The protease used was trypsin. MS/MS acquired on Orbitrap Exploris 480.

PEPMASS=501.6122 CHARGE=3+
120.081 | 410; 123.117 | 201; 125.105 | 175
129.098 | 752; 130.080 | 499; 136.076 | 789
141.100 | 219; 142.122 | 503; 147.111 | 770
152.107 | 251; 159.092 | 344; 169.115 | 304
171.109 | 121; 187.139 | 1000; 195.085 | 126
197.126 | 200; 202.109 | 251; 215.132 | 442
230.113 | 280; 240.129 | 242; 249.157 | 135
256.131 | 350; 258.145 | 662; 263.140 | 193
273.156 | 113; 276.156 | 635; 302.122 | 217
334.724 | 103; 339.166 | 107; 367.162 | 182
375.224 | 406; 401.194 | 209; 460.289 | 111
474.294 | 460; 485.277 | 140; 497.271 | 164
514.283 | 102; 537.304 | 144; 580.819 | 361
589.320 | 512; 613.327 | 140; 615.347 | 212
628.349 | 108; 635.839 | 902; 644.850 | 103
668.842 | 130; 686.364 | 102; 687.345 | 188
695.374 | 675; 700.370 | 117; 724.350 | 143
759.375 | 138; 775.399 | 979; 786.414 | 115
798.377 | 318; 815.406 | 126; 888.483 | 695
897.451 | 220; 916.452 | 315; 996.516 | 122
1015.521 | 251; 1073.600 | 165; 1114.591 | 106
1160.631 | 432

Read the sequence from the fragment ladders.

A precursor at m/z 501.6122 with charge 3+ means a neutral mass of 1501.815 Da.

The y-ion series, read from the C-terminus, with a start of 19.018 (water plus a proton):
y1 147.111: +128.093 = K
y2 276.156: +129.045 = E
y3 375.224: +99.068 = V
y4 474.294: +99.070 = V
y5 589.320: +115.026 = D
y6 775.399: +186.079 = W
y7 888.483: +113.084 = L/I
y8 1073.600: +185.117 = K(+57.02)
y9 1160.631: +87.031 = S
End of the y ladder to MH+: 342.19 = perhaps R + W (order unknown)

Combined: [342.19]SK[Carbamidomethyl]LWDVVEK. These steps give only the mass of each gap. L stands for leucine or isoleucine, which have the same mass.

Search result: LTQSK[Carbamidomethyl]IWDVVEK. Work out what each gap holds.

Gap 342.19 -> LTQ (342.190)
Calculated mass 1501.814 Da; observed 1501.815 Da.

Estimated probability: 90%
Peak identities: 147.11 -> y1 | 159.09 -> W immonium | 197.13 -> b2-H2O | 230.11 -> internal TQ | 258.15 -> y2-H2O | 273.16 -> internal SK[Carbamidomethyl] | 276.16 -> y2 | 375.22 -> y3 | 474.29 -> y4 | 537.30 -> y8 2+ | 580.82 -> y9 2+ | 589.32 -> y5 | 615.35 -> b5 | 635.84 -> y10-H2O 2+ | 644.85 -> y10 2+ | 686.36 -> y11-H2O 2+ | 695.37 -> y11 2+ | 775.40 -> y6 | 888.48 -> y7 | 1073.60 -> y8 | 1160.63 -> y9